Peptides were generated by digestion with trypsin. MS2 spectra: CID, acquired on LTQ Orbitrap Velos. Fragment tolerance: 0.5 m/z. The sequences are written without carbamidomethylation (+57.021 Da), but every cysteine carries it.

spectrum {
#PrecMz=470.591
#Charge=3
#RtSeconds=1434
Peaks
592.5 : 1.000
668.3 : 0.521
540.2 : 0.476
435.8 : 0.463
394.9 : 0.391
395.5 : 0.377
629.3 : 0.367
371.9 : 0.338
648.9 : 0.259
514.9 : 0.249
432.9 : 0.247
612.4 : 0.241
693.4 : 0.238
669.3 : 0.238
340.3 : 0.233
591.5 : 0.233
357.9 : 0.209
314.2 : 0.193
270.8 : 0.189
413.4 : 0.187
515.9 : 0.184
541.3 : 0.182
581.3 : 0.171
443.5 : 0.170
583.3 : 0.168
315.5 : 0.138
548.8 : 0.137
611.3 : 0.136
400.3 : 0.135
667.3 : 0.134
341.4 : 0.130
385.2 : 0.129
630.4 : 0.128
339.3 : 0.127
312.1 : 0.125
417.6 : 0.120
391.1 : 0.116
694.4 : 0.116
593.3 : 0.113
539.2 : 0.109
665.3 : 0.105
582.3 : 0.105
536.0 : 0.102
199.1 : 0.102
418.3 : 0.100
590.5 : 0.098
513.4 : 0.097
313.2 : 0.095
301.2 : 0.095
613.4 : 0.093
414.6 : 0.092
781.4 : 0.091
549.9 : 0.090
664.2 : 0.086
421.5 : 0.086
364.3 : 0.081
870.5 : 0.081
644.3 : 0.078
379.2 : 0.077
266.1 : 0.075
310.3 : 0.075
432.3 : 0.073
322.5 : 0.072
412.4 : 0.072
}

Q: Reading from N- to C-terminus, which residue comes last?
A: Arginine, written R.

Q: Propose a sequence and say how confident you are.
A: ILHQHLGAPEER(+10)
Assignment confidence: 0.99
Other contenders: none

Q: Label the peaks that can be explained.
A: [(270.8, "y4++"), (314.2, "y2"), (364.3, "b3"), (371.9, "b6++"), (395.5, "y10+++"), (400.3, "b7++"), (435.8, "b8++"), (540.2, "y4"), (541.3, "y4 M+1"), (548.8, "b10++"), (592.5, "y10++"), (611.3, "y5"), (629.3, "b5"), (630.4, "b5 M+1"), (648.9, "y11++"), (668.3, "y6"), (669.3, "y6 M+1"), (781.4, "y7"), (870.5, "b8")]

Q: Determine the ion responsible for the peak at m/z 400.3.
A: m/z 400.3 corresponds to b7++, i.e. the first 7 residues (ILHQHLG), charge 2+.

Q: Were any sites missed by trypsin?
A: There are none.